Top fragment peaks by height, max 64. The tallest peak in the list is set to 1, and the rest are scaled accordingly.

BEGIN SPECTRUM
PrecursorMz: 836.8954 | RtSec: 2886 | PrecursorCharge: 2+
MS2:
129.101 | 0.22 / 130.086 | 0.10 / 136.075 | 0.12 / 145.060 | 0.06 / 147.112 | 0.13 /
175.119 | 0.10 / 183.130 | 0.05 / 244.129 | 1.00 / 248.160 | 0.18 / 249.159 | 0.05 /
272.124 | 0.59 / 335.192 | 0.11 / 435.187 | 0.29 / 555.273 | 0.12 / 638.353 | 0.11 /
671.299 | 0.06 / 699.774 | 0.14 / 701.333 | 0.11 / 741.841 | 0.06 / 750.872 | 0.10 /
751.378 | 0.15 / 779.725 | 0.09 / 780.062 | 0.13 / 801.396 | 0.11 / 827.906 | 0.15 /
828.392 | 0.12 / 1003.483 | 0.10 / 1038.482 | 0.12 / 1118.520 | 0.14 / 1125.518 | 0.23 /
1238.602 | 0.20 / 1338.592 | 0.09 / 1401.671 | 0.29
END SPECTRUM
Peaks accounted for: 147.11: y1 | 248.16: y2 | 335.19: y3 | 555.27: y5 | 1038.48: y9 | 1125.52: y10 | 1238.60: y11 | 1401.67: y12 | 701.33: y12++ | 750.87: y13++ | 272.12: b2 | 435.19: b3 | 1003.48: b8 | 1118.52: b9 | 1338.59: b11 | 129.10: y1-H2O | 130.09: y1-NH3 | 145.06: a1 | 244.13: a2 | 136.08: immonium Y | 751.38: y13++ isotope
Leading candidate: (cam)-DVYLSPRDDGYSTK [0.70]; or D(cam)VYLSPRDDGYSTK [0.20]
Too few site-determining ions to place the modification firmly.
Precursor neutral mass: 1671.776 Da

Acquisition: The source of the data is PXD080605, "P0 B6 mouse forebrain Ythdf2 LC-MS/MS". The specimen is from Mus musculus. Experimental condition: strain: C57BL/6; material: forebrain; time: postnatal day 0; genotype: Mettl14 conditional knockout (Nestin-Cre); treatment: Ythdf2 antibody pull-down; extract: co-immunoprecipitation, in-gel digest. Digest: trypsin. The instrument was Q Exactive Plus, and the fragmentation method was HCD.